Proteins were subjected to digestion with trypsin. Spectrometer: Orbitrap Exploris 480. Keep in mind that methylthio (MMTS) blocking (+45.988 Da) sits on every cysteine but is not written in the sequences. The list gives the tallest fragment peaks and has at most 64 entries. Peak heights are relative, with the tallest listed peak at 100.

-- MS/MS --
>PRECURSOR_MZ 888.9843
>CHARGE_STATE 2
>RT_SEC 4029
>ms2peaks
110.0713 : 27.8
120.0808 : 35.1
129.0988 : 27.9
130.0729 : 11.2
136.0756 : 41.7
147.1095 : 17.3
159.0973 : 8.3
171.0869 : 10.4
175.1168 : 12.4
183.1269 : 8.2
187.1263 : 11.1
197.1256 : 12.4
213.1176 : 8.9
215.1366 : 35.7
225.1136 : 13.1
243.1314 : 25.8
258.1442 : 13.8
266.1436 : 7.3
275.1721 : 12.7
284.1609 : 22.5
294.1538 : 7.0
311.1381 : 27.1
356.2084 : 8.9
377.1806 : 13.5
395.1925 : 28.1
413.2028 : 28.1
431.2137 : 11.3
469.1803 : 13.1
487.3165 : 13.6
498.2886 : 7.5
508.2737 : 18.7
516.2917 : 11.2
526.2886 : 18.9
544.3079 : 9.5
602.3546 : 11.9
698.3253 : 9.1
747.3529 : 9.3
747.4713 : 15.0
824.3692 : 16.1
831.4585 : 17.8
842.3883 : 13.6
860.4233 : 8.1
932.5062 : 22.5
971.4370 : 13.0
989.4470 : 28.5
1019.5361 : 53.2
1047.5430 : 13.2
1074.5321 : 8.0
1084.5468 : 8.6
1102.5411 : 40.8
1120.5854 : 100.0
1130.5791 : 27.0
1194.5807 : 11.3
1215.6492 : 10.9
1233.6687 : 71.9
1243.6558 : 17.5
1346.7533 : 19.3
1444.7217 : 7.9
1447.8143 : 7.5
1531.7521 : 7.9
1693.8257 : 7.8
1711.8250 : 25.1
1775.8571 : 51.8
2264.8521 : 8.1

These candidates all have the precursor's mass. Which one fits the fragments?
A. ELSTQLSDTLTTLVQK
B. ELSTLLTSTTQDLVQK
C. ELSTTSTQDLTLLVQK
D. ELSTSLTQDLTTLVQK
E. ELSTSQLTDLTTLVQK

B. How many b and y ions does each candidate match? 6 for A, 11 for B, 6 for C, 7 for D and 7 for E.

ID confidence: 99%
Labelled peaks:
m/z 215.1366: a_2
m/z 243.1314: b_2
m/z 258.1442: y_2-17
m/z 275.1721: y_2
m/z 413.2028: b_4-18
m/z 431.2137: b_4
m/z 526.2886: b_5-18
m/z 602.3546: y_5
m/z 831.4585: y_7
m/z 932.5062: y_8
m/z 1019.5361: y_9
m/z 1120.5854: y_10
m/z 1215.6492: y_11-18
m/z 1233.6687: y_11
m/z 1346.7533: y_12
m/z 1447.8143: y_13